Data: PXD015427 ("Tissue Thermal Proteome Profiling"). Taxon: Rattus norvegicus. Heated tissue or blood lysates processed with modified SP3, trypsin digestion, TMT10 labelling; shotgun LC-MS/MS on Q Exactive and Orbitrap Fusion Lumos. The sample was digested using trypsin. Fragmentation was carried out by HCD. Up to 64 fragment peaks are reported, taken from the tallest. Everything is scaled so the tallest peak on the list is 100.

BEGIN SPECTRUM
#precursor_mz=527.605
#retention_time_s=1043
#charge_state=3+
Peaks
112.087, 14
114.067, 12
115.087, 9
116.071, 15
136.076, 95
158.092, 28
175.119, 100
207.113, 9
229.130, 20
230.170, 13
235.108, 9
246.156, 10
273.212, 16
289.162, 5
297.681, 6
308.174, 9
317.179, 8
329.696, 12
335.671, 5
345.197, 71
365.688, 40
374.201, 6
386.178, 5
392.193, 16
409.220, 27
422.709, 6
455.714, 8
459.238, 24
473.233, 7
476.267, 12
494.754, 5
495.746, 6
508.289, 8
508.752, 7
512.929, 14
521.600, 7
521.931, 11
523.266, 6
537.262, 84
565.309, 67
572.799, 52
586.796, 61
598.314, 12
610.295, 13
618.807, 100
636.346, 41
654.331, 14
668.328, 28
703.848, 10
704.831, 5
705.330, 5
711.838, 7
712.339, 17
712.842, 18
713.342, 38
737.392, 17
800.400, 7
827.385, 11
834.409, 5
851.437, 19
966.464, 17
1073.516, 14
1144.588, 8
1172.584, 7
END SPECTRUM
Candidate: (+229.16)-DNRDNTAGVYAR
Estimated probability: 0.99
Formula: C62[13C]4H106N21[15N]O23
Theoretical neutral mass: 1579.7906 Da
Explained intensity: 80%
Cleavages seen: 11 of 11
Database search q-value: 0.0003
From protein: Cadherin 11 (Cdh11, F1MAH6)
Residues: 545-556
Order not shown by the fragments: none
Matched peaks: y_1 175.119, y_2 246.156, y_3 409.220, y_4 508.289, y_5 565.309, y_6 636.346, y_7 737.392, y_8 851.437, y_9 966.464, y_11++ 618.807, b_1 345.197, b_2 459.238, b_3++ 308.174, b_4++ 365.688, b_5++ 422.709, b_6++ 473.233, b_7++ 508.752, b_8 1073.516, b_8++ 537.262, b_9 1172.584, b_9++ 586.796, b_10++ 668.328, b_11++ 703.848, y_1-NH3 158.092, y_2-NH3 229.130, y_3-NH3 392.193, y_8-NH3 834.409, y_11-NH3++ 610.295, b_3-NH3 598.314, b_4-NH3 713.342, b_5-NH3 827.385, a_9 1144.588, precursor-H2O+++ 521.600, precursor-NH3+++ 521.931, internal YA-CO 207.113, internal YA 235.108, internal NRD 386.178, imm R-NH3 112.087, imm Y 136.076, intact tag 230.170